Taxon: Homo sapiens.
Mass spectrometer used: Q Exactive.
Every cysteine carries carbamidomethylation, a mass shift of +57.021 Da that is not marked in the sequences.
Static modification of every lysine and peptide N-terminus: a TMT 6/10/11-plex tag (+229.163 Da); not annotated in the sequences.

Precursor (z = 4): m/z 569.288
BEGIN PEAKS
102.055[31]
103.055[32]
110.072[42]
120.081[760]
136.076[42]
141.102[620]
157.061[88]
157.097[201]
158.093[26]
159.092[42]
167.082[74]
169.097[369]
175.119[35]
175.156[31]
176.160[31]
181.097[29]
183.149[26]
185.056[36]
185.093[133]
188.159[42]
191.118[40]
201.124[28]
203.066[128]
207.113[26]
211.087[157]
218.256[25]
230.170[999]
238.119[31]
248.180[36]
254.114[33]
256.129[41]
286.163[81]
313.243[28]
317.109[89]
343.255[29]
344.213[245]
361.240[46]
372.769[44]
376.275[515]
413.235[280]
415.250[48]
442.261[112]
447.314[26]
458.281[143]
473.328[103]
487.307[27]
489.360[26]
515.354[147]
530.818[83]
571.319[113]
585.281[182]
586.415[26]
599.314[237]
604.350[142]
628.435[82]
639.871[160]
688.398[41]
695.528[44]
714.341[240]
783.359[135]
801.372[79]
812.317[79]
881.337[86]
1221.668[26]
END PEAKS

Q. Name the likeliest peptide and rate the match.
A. NS(ph)WDSPAFSNDVIRK, probability 99%

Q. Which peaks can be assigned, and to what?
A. 120.081 = imm. F, 141.102 = internal PA-CO, 157.097 = internal SP-CO, 159.092 = imm. W, 167.082 = internal SP-H2O, 169.097 = internal PA, 185.056 = internal DS-H2O, 185.093 = internal SP, 203.066 = internal DS, 230.170 = intact tag, 238.119 = internal SPA-H2O, 256.129 = internal SPA, 317.109 = internal SND, 344.213 = b_1, 372.769 = y_4(2+), 376.275 = y_1, 413.235 = b_2-H3PO4, 487.307 = y_6(2+), 515.354 = y_2-NH3, 530.818 = y_7(2+), 599.314 = b_3-H3PO4, 604.350 = y_8(2+), 628.435 = y_3-NH3, 639.871 = y_9(2+), 688.398 = y_10(2+), 714.341 = b_4-H3PO4, 801.372 = b_5-H3PO4, 812.317 = b_4, 881.337 = b_5-H2O